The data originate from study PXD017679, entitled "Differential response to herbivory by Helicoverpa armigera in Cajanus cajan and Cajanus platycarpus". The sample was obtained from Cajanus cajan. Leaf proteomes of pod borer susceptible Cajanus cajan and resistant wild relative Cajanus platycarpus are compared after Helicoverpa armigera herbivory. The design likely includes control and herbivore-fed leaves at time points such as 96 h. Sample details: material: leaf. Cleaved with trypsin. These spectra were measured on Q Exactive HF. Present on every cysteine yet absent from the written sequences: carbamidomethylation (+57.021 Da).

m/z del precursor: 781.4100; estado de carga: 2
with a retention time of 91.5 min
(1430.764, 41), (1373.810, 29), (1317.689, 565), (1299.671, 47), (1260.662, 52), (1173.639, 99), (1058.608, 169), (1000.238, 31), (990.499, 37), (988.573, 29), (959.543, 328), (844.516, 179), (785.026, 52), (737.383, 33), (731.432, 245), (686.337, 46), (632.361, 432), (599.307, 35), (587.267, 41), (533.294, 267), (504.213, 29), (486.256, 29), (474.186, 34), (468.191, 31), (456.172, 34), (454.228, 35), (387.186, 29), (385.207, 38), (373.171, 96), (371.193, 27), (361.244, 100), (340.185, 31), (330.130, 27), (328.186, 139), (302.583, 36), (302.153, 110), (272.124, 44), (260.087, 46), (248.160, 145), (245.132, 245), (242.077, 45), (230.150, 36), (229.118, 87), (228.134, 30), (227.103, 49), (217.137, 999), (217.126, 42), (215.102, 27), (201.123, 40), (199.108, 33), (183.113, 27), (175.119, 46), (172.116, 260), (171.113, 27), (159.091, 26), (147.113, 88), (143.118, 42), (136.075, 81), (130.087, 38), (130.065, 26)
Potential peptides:
1. MLGSDVDLVVGDITK (99%)
PTMs: none
Molecular formula: C67H116N16O24S
Monoisotopic mass: 1560.8069 Da
Precursor mass error: -0.9 ppm
Cleavages seen: 13 of 14
From protein: NAD(P)-binding domain-containing protein (KK1_042549, A0A151R149)
Residues: 164-178
Residues whose order the peaks leave open: G11-D12
Identified fragments: 130.087 [y1-NH3], 143.118 [int LG-CO], 147.113 [y1], 171.113 [int LG], 201.123 [int DL-CO], 215.102 [int DV], 217.137 [a2], 229.118 [int DL], 230.150 [y2-H2O], 242.077 [int GSD-H2O], 245.132 [b2], 248.160 [y2], 260.087 [int GSD], 272.124 [int VGD], 302.153 [b3], 328.186 [int VDL], 330.130 [int DVD], 361.244 [y3], 371.193 [int VVGD], 373.171 [int LGSD], 385.207 [int VGDI], 387.186 [int GDIT], 504.213 [b5], 533.294 [y5], 632.361 [y6], 731.432 [y7], 844.516 [y8], 959.543 [y9], 1058.608 [y10], 1173.639 [y11], 1260.662 [y12], 1299.671 [y13-H2O], 1317.689 [y13], 1430.764 [y14]